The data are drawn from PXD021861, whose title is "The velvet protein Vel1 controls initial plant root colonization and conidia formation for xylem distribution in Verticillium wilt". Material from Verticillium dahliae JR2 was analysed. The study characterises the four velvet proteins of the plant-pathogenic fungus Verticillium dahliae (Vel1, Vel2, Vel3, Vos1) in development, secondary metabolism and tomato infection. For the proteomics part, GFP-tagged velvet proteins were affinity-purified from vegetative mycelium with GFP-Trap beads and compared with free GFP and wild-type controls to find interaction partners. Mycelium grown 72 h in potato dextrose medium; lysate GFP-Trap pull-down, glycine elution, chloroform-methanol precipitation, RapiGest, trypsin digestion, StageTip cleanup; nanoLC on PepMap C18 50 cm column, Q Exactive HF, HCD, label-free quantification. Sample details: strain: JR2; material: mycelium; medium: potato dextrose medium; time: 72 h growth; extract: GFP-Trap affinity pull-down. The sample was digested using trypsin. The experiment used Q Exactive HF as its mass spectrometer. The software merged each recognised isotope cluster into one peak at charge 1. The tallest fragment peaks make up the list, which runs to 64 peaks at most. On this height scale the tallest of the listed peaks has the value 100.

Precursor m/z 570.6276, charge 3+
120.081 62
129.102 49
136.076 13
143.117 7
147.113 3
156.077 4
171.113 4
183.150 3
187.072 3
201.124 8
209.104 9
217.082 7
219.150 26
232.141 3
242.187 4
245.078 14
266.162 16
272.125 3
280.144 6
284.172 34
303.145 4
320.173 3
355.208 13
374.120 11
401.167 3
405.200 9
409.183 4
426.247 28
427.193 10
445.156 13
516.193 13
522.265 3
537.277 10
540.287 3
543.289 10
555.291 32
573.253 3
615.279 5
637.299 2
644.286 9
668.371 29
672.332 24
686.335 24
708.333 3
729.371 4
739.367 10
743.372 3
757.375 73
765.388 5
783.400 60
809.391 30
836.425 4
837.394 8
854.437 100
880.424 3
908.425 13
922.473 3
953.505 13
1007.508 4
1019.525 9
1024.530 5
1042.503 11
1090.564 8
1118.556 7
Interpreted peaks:
mz,ion
147.11,y1 +K
284.17,y2 +H
355.21,y3 +A
426.25,y4 +A
555.29,y5 +E
668.37,y6 +L
783.40,y7 +D
854.44,y8 +A
953.51,y9 +V
1024.53,y10 +A
242.19,b2 +LK
686.34,b6
757.38,b7 +A
1042.50,b10 +VAD
129.10,y1-H2O
266.16,y2-H2O
537.28,y5-H2O
765.39,y7-H2O
836.43,y8-H2O
1007.51,y10-NH3
739.37,b7-H2O
143.12,internal AV-CO
171.11,internal AV
187.07,internal AD
209.10,internal AH
217.08,internal DE-CO
245.08,internal DE
272.13,internal EAA
374.12,internal DEE
401.17,internal EEAA
409.18,internal EAAH
445.16,internal DEEA
Best hit: LKDEEAAVADLEAAHK
Estimated confidence: 0.99
Modifications: none | Chemical formula: C73H120N20O27 | Error: -1.3 ppm | Matched intensity: 66% | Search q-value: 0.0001 | Precursor neutral mass: 1708.861 Da | Order taken from the database: L1-K2, D3-A6